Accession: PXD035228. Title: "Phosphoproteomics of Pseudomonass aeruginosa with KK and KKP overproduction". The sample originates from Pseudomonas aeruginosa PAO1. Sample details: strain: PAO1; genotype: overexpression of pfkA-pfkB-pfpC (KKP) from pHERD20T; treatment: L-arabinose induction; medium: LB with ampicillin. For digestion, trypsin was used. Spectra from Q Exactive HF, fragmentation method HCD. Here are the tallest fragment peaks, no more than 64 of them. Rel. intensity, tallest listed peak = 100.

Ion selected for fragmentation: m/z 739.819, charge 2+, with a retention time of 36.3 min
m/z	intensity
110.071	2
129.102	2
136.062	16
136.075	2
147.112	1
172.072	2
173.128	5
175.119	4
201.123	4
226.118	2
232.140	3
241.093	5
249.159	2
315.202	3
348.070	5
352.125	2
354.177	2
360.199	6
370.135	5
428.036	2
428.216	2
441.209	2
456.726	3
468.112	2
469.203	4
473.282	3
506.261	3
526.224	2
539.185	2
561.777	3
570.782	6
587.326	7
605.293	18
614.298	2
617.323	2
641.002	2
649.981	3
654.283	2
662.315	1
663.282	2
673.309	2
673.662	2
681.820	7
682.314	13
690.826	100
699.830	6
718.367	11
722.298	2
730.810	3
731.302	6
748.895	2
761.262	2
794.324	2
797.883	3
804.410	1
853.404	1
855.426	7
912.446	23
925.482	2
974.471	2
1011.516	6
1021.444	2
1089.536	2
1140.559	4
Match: GNS[+79.9663]EVGHMNLGAGR
ID confidence: very strong
Alternatives: none
Explained intensity: 71%
Backbone bonds with an ion: 11 of 13
Source protein: 2,3-bisphosphoglycerate-independent phosphoglycerate mutase (gpmI, Q9HU53)
Position in protein: 62-75
Protein's organism: Pseudomonas aeruginosa
Order not fixed by the main ion series: G1-N2, G11-A12
Ion assignments:
175.119	y1 +R
232.140	y2 +G
360.199	y4 +GA
473.282	y5 +L
587.326	y6 +N
718.367	y7 +M
855.426	y8 +H
428.216	y8^2
912.446	y9 +G
456.726	y9^2
1011.516	y10 +V
506.261	y10^2
1140.559	y11 +E
570.782	y11^2
654.283	y12^2 +S[+79.9663]
172.072	b2 +GN
468.112	b4 +S[+79.9663]E
761.262	b7 +VGH
561.777	y11-18^2
605.293	y12-98^2
662.315	y13-98^2
241.093	b3-98
370.135	b4-98
469.203	b5-98
526.224	b6-98
663.282	b7-98
794.324	b8-98
1021.444	b10-98
690.826	prec-98^2
730.810	prec-18^2
731.302	prec-17^2
110.071	imm. H